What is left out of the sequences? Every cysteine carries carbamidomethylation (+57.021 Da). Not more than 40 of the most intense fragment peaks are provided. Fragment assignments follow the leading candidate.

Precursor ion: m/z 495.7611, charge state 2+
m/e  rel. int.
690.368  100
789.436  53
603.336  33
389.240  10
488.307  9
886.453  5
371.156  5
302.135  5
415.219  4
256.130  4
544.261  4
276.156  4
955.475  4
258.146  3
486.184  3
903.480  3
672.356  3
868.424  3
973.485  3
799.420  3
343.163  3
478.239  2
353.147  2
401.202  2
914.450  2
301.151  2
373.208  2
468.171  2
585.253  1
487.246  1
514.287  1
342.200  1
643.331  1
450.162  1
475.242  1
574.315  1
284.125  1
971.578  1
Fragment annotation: {"y2-H2O": 258.146, "y2": 276.156, "b3-NH3": 284.125, "b3": 301.151, "internal-VSD": 302.135, "internal-VLE": 342.200, "b4-NH3": 371.156, "y3": 389.240, "internal-VSDV": 401.202, "internal-SDVL": 415.219, "b5-NH3": 486.184, "prec-NH3²⁺": 487.246, "y4": 488.307, "b6-NH3": 585.253, "y5": 603.336, "y6-H2O": 672.356, "y6": 690.368, "y7": 789.436, "y8-NH3": 886.453, "y8": 903.480}
Putative peptide: SNVSDVLEK (0.99)
Molecular formula: C41H71N11O17; Monoisotopic mass: 989.5029 Da; Cleavages seen: 7 of 8; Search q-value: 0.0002; Observed mass: 989.508 Da

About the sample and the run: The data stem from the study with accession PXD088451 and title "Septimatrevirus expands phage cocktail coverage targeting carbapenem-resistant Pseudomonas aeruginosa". Digestion was done with trypsin. MS instrument: timsTOF HT.